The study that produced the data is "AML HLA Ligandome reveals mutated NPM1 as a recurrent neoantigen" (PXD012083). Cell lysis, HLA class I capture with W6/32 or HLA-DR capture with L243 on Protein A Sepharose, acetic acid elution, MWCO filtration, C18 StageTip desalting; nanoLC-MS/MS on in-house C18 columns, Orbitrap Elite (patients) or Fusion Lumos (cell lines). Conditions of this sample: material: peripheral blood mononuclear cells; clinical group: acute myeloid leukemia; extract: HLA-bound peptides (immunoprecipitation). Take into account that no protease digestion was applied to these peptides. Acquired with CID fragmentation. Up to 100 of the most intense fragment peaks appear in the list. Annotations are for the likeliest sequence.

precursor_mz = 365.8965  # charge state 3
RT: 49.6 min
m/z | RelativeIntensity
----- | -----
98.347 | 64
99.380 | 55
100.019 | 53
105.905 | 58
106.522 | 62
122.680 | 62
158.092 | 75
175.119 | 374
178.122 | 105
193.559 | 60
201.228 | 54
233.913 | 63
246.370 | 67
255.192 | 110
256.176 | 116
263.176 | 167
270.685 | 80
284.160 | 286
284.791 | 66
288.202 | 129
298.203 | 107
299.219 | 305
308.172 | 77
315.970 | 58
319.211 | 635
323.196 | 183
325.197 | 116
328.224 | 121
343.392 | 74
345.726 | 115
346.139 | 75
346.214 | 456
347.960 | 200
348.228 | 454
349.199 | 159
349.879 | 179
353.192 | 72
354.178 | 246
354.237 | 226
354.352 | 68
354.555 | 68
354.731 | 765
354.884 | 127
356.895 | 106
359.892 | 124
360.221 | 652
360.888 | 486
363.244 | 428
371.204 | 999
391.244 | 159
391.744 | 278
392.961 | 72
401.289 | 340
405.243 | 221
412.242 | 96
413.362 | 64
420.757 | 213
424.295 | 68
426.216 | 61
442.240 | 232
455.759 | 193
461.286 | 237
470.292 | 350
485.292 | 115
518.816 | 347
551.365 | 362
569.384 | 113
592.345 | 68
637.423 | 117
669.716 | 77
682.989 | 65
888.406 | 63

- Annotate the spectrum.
  m/z 175.119: y1 +R
m/z 288.202: y2 +L
m/z 401.289: y3 +L
m/z 363.244: y6 2+ +APR
m/z 420.757: y7 2+ +D
m/z 470.292: y8 2+ +V
m/z 256.176: b2 +RV
m/z 371.204: b3 +D
m/z 442.240: b4 +A
m/z 461.286: b8 2+
m/z 158.092: y1-NH3
m/z 270.685: y4-NH3 2+
m/z 637.423: y5-NH3
m/z 319.211: y5-NH3 2+
m/z 354.731: y6-NH3 2+
m/z 412.242: y7-NH3 2+
m/z 353.192: b3-H2O
m/z 354.178: b3-NH3
m/z 359.892: parent-H2O 3+
m/z 360.221: parent-NH3 3+
m/z 325.197: internal APR

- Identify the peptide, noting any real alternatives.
  1) RVDAPRLLR (0.99)

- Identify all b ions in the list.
  b2, b3, b4 and b8.

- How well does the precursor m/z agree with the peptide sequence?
  The m/z should be 365.8964 in theory, so the error is +0.4 ppm.

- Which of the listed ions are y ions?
  y1, y2, y3, y6, y7 and y8.

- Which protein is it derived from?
  SEC14-like protein 5 (SEC14L5, O43304), residues 62 to 70.